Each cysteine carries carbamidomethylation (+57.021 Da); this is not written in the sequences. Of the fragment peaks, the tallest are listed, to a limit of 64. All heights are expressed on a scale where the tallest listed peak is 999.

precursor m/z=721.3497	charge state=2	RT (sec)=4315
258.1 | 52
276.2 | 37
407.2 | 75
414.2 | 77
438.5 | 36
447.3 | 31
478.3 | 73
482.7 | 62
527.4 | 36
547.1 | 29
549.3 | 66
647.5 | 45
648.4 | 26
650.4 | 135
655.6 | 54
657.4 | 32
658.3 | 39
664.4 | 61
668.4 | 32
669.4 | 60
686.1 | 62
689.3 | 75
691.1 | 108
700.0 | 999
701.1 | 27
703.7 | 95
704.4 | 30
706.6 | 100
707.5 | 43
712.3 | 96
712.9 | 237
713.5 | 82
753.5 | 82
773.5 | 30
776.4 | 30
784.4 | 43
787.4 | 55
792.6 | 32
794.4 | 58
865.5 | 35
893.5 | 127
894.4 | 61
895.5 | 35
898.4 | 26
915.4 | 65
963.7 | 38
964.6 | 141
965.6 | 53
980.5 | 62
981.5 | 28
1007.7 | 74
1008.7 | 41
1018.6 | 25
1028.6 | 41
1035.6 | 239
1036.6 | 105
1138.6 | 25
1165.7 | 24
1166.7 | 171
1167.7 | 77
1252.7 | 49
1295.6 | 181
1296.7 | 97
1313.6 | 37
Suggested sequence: (+43.01)-VYRGMGSVAAMEK (85%) / none of these (15%)
Elemental formula: C60H100N18O19S2
Calculated monoisotopic mass: 1440.6854 Da
Error: -0.4 ppm
Matched intensity: 41%
Bonds covered: 8 of 12
Organism: Bacillus subtilis
Annotation: b(10) = 1035.6; b(12) = 1295.6; b(11) = 1166.7; b(9) = 964.6; b(5) = 650.4; b(8) = 893.5; b(10) M+1 = 1036.6; b(12) M+1 = 1296.7; precursor-H2O 2+ = 712.3; b(11) M+1 = 1167.7; b(6)-H2O = 689.3; y(3) = 407.2; y(4) = 478.3; y(5) = 549.3; y(10) = 980.5; b(8) M+1 = 894.4; b(7) = 794.4; b(9) M+1 = 965.6; y(2)-H2O = 258.1; y(2) = 276.2; a(8) = 865.5; y(8) = 792.6; b(7)-H2O = 776.4; y(10) M+1 = 981.5; b(10)-NH3 = 1018.6

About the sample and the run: The origin of the sample is Bacillus subtilis subsp. subtilis str. 168. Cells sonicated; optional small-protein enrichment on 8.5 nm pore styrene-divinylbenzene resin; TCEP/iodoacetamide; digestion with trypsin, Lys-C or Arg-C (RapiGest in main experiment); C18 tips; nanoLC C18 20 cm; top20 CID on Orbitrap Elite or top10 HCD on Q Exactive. For digestion, trypsin was used. Fragmentation method: CID. Fragments were measured at unit resolution, so match them within 0.5 m/z.